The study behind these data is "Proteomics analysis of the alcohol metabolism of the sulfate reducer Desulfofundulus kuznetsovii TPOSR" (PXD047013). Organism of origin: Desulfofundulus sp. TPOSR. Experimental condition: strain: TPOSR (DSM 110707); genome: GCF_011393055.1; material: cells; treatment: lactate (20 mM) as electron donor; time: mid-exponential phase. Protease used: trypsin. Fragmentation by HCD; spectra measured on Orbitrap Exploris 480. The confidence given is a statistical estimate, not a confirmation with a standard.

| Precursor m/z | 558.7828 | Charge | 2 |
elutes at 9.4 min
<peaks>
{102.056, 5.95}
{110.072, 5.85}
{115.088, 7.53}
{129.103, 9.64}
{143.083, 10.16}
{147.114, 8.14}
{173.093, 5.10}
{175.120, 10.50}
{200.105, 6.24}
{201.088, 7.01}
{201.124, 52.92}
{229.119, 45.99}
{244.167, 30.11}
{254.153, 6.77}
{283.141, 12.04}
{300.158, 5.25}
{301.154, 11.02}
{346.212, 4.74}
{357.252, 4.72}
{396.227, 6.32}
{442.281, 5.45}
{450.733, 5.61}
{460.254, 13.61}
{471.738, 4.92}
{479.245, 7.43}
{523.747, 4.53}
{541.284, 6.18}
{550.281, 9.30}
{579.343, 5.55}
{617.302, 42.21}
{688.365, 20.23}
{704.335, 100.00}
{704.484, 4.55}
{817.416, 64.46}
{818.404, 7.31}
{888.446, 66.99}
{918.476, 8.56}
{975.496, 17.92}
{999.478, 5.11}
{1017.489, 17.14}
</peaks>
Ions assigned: {"y1": 147.11, "y3": 346.21, "y4": 460.25, "y6": 688.37, "y7": 817.42, "y8": 888.45, "y9": 1017.49, "b2": 229.12, "b3": 300.16, "y1-H2O": 129.10, "y9-H2O": 999.48, "a2": 201.12, "int. EA-CO": 173.09, "int. QA": 200.11, "int. EA": 201.09, "immonium E": 102.06}
Candidates, best first: {"VEAEEVNQAK": "99%"}
Chemical formula: C46H77N13O19; Intensity explained: 50%